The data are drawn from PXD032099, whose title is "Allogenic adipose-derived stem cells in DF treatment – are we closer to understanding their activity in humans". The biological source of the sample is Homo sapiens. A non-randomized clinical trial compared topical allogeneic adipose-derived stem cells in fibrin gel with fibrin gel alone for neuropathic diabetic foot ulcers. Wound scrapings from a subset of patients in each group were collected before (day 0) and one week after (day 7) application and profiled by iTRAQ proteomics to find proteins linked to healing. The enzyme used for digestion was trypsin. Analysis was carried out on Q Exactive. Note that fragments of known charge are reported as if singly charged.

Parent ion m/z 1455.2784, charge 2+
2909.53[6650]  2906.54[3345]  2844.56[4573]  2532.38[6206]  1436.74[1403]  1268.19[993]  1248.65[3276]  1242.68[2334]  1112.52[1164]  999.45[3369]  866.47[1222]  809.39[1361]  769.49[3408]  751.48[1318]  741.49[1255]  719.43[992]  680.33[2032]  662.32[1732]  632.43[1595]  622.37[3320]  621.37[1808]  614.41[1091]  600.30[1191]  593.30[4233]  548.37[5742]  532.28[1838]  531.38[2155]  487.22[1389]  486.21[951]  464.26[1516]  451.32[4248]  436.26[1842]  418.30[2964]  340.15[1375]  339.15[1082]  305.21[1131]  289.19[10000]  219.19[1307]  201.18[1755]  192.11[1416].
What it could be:
1) [iTRAQ8plex]-IITHPNFN[Deamidated]GNTLDNDIM[Oxidation]LIK[iTRAQ8plex] via the M+1 peak - 70%
2) [iTRAQ8plex]-IITHPNFN[Deamidated]GNTLDN[Deamidated]DIM[Oxidation]LIK[iTRAQ8plex] - 5%
A deamidated peptide is hard to tell from a heavier isotope of the unmodified one.
Assigned peaks (first sequence): [(451.32, "y1"), (418.30, "b1"), (531.38, "b2"), (632.43, "b3"), (769.49, "b4"), (1242.68, "b8"), (614.41, "b3-H2O"), (751.48, "b4-H2O"), (741.49, "a4"), (305.21, "tag ion")]